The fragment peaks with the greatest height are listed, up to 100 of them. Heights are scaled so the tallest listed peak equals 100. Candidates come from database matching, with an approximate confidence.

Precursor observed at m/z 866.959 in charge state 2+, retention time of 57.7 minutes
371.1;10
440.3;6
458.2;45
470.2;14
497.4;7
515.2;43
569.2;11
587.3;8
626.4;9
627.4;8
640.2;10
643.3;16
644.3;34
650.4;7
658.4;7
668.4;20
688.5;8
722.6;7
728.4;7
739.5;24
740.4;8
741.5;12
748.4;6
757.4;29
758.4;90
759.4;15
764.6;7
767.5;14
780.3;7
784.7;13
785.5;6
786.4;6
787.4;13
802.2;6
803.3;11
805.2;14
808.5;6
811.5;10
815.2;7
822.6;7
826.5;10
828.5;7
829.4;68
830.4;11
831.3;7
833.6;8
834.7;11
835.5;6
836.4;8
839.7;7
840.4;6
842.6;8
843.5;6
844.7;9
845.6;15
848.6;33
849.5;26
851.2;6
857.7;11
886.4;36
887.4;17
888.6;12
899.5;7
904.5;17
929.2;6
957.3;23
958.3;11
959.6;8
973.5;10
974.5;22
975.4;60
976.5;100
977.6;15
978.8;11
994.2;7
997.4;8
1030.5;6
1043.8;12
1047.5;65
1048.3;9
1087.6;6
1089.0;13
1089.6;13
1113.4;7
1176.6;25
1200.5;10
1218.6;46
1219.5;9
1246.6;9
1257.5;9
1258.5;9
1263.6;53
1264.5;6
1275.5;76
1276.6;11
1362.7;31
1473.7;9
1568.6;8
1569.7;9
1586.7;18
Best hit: ASLVVSEAFANEGPTLK - 99%
Modified residues: none | Calculated monoisotopic mass: 1731.9043 Da | Explained intensity: 65% | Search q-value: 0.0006 | Observed mass: 1731.903 Da | Order not fixed by the main ion series: A1-V4, P14-T15
Labelled peaks: 458.2 (y4), 515.2 (y5), 644.3 (y6), 758.4 (y7), 829.4 (y8), 976.5 (y9), 1047.5 (y10), 1176.6 (y11), 1263.6 (y12), 1362.7 (y13), 371.1 (b4), 470.2 (b5), 757.4 (b8), 904.5 (b9), 975.4 (b10), 1089.6 (b11), 1218.6 (b12), 1275.5 (b13), 1473.7 (b15), 1586.7 (b16), 440.3 (y4-18), 497.4 (y5-18), 626.4 (y6-18), 1030.5 (y10-17), 1246.6 (y12-17), 668.4 (b7-18), 739.5 (b8-18), 886.4 (b9-18), 1200.5 (b12-18), 1258.5 (b13-17), 1569.7 (b16-17), 658.4 (a7), 759.4 (y7 isotope), 830.4 (y8 isotope), 887.4 (b9-18 isotope), 977.6 (y9 isotope), 1048.3 (y10 isotope), 1219.5 (b12 isotope), 1264.5 (y12 isotope), 1276.6 (b13 isotope)

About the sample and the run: Digestion of the proteins employed trypsin. Mass spectrometer: LTQ Orbitrap Velos. Fragmentation method: CID. Fragments were measured at unit resolution, so match them within 0.5 m/z.